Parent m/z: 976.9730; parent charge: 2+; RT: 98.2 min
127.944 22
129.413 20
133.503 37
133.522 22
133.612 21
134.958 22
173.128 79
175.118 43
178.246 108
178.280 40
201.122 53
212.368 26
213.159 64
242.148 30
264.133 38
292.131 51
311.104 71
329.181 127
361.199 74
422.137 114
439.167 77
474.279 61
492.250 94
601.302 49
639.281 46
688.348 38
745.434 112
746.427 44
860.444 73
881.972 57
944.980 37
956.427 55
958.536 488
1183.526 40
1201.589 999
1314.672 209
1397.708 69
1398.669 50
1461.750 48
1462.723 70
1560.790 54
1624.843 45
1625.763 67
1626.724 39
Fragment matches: y1 (175.118); y2 (361.199); y3 (474.279); y6 (745.434); y10 (1201.589); y10(2+) (601.302); y11 (1314.672); b2 (201.122); b3 (329.181); b4 (492.250); b5 (639.281); y12-64 (1397.708); a2 (173.128); prec-64(2+) (944.980); IQ internal (242.148); QY-28 internal (264.133); QY internal (292.131); YM[Oxidation] internal (311.104); QYM[Oxidation] internal (439.167)
Interpretation: SIQYM[Oxidation]LPEDDSAIIWR - 0.99
Elemental formula: C87H133N21O28S
Error: -1.8 ppm
Cleavages seen: 9 of 15
Measured neutral mass: 1951.931 Da
Peptide ends: one end was not made by the enzyme

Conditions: Sample conditions: organism: Saccharomyces cerevisiae. The protease here was trypsin. How were the ions fragmented? By HCD.